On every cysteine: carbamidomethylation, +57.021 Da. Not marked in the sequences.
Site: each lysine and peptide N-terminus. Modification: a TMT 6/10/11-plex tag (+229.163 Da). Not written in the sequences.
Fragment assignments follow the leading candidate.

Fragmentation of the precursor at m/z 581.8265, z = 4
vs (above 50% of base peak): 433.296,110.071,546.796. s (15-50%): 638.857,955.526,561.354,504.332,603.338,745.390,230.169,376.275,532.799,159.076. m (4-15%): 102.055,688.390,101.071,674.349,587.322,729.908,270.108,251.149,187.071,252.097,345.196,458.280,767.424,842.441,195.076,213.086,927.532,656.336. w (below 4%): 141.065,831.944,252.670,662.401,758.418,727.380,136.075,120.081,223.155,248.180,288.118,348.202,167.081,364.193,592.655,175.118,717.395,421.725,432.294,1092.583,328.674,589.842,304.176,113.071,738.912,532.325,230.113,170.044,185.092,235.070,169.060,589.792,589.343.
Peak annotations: y1 376.275, y2 433.296, y3 504.332, y3(2+) 252.670, y4 561.354, y5 662.401, b1 345.196, b2 458.280, b3 587.322, b4 674.349, b5 745.390, b6 842.441, b7 955.526, b8 1092.583, b8(2+) 546.796, b9(2+) 603.338, b10(2+) 638.857, b11(2+) 688.390, b12(2+) 738.912, b13(2+) 767.424, b14(2+) 831.944, b4-H2O 656.336, b5-H2O 727.380, b12-H2O(2+) 729.908, b13-H2O(2+) 758.418, a5 717.395, a7 927.532, int SA-H2O 141.065, int SA 159.076, int GE-H2O 169.060, int GE 187.071, int LH-CO 223.155, int TGA 230.113, int LH 251.149, int ESA-H2O 270.108, int ESA 288.118, int PLH 348.202, int PLHIA 532.325, E immonium 102.055, H immonium 110.071, intact tag 230.169
Best hit: DIESAPLHIAVTGETGAGK (prob. 99%)
Formula: C96[13C]8H172N24[15N]2O33; Calculated monoisotopic mass: 2323.2789 Da; Mass error: -0.9 ppm; Backbone bonds with an ion: 18 of 18; Protein: T-cell-specific guanine nucleotide triphosphate-binding protein 1 (Tgtp1, Q62293); Residues: 51-69; Species: Mus musculus; Neutral mass: 2323.277 Da; Stretches of unproven order: none

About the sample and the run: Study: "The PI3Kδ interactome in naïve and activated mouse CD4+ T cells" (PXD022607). Sample species: Mus musculus. Sample conditions: material: CD4+ T cell blasts; extract: streptavidin affinity purification; mixed: p110δ-AviTag vs control pull-down, unstimulated vs TCR-stimulated. Enzymatic digestion was performed using trypsin. Instrument = Q Exactive Plus; fragmentation = HCD.